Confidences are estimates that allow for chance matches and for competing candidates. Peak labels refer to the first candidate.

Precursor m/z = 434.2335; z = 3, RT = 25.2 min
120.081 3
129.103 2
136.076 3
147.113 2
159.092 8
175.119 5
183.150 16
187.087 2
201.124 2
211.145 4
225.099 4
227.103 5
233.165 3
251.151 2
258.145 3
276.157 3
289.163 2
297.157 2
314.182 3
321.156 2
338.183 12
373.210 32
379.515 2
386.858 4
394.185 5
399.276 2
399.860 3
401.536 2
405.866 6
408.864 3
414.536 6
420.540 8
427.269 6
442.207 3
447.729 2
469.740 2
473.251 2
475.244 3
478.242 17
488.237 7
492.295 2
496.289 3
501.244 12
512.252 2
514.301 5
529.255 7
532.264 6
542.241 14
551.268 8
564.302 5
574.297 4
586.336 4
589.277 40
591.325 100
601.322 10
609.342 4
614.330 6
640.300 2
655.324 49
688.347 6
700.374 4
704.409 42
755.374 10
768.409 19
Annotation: y1 +K at 147.113, y2 +E at 276.157, y3 +P at 373.210, y4 +D at 488.237, y5 +L at 601.322, b3 +KGQ at 314.182, b4 +L at 427.269, b5 +S at 514.301, b6 +W at 700.374, y1-18 at 129.103, y2-18 at 258.145, b3-17 at 297.157, b5-18 at 496.289, a4 at 399.276, immonium W at 159.092
Rank 1: KGQLSWLDPEK
ID confidence: 99%
Error: -2.8 ppm; Intensity explained: 16%; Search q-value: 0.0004; From protein: glucose-1-phosphate adenylyltransferase (PPAR00522_LOCUS6179, A0A6U0V060); Protein positions: 301-311; Precursor neutral mass: 1299.679 Da; Order taken from the database: K1-Q3

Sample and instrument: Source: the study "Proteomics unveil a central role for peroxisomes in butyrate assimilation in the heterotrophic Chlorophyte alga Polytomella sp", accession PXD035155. The sample under study is from Polytomella sp. SAG 198.80. Cleavage enzyme: trypsin. The experiment used Q Exactive HF as its mass spectrometer.